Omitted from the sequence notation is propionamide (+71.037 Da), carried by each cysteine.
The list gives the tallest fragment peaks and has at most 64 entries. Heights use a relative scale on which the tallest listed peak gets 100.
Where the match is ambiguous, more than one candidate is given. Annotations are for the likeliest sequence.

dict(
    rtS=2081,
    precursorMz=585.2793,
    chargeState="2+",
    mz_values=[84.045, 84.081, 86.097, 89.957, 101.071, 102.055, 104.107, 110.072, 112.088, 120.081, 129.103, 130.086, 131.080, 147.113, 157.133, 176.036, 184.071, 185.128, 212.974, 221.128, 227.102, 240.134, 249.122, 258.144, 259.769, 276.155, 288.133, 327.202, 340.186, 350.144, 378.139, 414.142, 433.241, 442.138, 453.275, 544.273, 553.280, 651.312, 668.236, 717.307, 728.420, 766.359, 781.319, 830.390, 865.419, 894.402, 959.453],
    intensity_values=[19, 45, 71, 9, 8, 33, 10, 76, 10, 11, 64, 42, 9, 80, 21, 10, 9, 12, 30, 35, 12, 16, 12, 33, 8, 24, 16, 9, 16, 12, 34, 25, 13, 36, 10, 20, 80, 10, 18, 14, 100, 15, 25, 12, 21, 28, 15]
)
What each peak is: [(147.113, "y1"), (276.155, "y2"), (728.420, "y6"), (433.241, "y7^2"), (176.036, "b1"), (442.138, "b3"), (668.236, "b5"), (781.319, "b6"), (894.402, "b7"), (129.103, "y1-H2O"), (130.086, "y1-NH3"), (258.144, "y2-H2O"), (378.139, "b3-CH4SO"), (959.453, "b8-CH4SO"), (414.142, "a3"), (553.280, "precursor-CH4SO^2"), (227.102, "internal PE"), (340.186, "internal PEL"), (84.045, "imm. E-H2O"), (84.081, "imm. K-NH3"), (86.097, "imm. L/I"), (102.055, "imm. E"), (110.072, "imm. H")]
Likeliest peptide: [Formyl]-M[Oxidation]EHPELLEK (prob. 0.85)
Calculated monoisotopic mass: 1168.5434 Da; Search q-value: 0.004; Protein: Glutathione S-transferase kappa (GSTK1, A0AAA9TW47); Location: 108-116; Order not shown by the fragments: P4-E5

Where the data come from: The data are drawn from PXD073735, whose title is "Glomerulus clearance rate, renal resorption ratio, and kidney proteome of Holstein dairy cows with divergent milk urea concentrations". The sample was prepared from Bos taurus. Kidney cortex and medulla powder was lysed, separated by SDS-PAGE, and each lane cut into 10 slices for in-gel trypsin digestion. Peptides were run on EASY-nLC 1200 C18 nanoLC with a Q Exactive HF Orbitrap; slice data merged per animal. Conditions of this sample: strain: German Holstein; material: kidney cortex and medulla; medium: total mixed ration, 15% crude protein. enzyme=trypsin. Measurements were performed with Q Exactive HF as the instrument.